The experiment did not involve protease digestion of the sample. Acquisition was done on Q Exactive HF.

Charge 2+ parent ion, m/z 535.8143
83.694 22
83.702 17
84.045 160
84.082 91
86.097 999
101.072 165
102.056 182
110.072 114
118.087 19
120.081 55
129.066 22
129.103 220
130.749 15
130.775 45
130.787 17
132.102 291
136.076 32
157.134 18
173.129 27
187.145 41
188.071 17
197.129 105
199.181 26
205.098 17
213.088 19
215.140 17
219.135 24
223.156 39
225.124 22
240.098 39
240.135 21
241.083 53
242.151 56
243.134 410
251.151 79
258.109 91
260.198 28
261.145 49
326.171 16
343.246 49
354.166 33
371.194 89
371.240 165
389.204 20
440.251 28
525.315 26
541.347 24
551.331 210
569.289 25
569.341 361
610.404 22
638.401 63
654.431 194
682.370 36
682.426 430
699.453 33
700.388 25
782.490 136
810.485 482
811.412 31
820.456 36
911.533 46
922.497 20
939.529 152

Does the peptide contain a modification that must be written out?
No modification to report.

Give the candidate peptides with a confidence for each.
- RTLPTLQEL (confidence 0.99)

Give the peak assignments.
y1 132.102
y2 261.145
y3 389.204
y6 700.388
b3 371.240
b5 569.341
b6 682.426
b7 810.485
b8 939.529
y2-H2O 243.134
y3-H2O 371.194
b5-H2O 551.331
b8-NH3 922.497
a3 343.246
a5 541.347
a6 654.431
a7 782.490
a8 911.533
int(TL-CO) 187.145
int(TL-H2O) 197.129
int(TL) 215.140
int(QE-H2O) 240.098
int(LQ) 242.151
int(QE) 258.109
int(PTLQ) 440.251
Imm-E-H2O 84.045
Imm-L/I 86.097
Imm-Q 101.072
Imm-E 102.056

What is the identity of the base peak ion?
The peak at m/z 86.097 is the ion Imm-L/I, which here means the immonium ion of leucine or isoleucine.